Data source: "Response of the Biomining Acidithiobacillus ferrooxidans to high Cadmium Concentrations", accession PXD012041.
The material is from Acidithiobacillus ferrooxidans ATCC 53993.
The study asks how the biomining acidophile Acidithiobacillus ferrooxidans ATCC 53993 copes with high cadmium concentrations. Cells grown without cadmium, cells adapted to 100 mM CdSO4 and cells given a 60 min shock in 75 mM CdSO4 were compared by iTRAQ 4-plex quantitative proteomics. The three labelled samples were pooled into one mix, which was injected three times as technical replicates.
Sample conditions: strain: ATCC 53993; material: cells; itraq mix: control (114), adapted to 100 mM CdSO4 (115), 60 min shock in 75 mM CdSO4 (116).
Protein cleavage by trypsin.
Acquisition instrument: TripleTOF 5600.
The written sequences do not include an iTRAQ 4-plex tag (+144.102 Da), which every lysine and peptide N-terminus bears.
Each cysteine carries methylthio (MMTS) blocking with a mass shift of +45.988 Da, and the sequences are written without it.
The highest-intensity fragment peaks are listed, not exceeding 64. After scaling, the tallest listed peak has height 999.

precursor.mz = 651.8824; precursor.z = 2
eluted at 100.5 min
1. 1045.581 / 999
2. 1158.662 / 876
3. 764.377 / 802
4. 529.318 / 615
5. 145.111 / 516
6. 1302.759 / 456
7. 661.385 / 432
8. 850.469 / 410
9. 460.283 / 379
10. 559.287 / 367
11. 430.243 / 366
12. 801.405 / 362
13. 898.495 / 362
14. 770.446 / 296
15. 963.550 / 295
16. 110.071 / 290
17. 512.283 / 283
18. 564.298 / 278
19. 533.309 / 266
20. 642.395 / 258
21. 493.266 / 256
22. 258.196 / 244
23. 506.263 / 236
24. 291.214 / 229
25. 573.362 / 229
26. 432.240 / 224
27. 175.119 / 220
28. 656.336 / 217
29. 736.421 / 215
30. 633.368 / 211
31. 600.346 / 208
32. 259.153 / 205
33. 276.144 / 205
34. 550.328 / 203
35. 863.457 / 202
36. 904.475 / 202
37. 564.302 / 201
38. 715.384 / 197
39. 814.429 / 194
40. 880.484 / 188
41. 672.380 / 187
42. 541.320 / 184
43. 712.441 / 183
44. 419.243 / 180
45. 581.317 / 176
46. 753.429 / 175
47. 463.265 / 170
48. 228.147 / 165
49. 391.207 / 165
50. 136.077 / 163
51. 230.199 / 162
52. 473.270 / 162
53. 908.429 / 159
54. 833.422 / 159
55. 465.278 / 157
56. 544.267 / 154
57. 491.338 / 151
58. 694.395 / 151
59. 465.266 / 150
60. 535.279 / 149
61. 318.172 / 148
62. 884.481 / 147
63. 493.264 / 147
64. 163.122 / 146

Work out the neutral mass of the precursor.
Neutral mass: 1301.750 Da; formula: (m/z − 1.00728) × 2.

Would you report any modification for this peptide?
No, none.

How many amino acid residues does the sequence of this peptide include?
Length: 10 residues.

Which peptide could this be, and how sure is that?
IFQQLPGISR
Confidence: very strong, 99%

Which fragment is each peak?
tag ion 145.111 | y1 175.119 | a1 230.199 | b1 258.196 | y5-NH3 512.283 | y5 529.318 | y6 642.395 | b4 661.385 | y7-NH3 753.429 | y7 770.446 | y8-H2O 880.484 | y8 898.495 | y9 1045.581 | parent 1302.759

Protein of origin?
Methyltransferase domain-containing protein (DN052_04685, A0A2W1K5T5), residues 134 to 143; the same sequence is also encoded elsewhere (other genes: 1).

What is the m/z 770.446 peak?
You are looking at y7 at m/z 770.446, which corresponds to the last 7 residues (QLPGISR), charge 1+.

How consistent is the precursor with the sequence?
Taking 651.8862 as the calculated m/z, the error equals -5.8 ppm.